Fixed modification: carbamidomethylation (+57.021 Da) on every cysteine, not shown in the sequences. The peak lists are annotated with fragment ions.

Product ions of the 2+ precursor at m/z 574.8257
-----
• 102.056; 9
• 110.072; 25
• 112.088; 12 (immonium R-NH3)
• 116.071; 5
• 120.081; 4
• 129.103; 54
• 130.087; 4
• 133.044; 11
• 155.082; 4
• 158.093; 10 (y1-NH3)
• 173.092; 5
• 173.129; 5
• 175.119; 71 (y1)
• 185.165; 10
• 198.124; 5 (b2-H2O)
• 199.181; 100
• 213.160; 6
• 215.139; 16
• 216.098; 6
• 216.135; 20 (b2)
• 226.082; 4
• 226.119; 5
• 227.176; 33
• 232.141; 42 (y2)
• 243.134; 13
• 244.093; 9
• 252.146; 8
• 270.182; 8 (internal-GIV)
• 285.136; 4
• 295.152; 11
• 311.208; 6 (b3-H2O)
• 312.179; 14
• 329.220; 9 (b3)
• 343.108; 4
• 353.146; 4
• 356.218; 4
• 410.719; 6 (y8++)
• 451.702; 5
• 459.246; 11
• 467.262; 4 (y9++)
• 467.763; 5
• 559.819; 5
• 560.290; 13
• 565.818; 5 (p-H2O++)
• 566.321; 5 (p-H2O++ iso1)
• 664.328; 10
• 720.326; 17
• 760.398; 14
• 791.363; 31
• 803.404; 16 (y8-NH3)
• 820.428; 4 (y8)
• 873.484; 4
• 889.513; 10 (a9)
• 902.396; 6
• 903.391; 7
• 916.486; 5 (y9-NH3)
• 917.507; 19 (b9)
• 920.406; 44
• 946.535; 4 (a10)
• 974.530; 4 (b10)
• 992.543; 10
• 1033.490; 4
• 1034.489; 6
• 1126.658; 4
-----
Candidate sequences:
1. SKLPGIVAEGR, carrying a sodium ion in place of a proton (+21.982 Da) at an undetermined site	40%
Precursor neutral mass: 1147.637 Da

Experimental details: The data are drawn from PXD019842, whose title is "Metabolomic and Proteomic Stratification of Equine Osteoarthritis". Organism of origin: Equus caballus. Experimental condition: material: synovial fluid; extract: native (no depletion). Protein cleavage by trypsin. The data come from Q Exactive.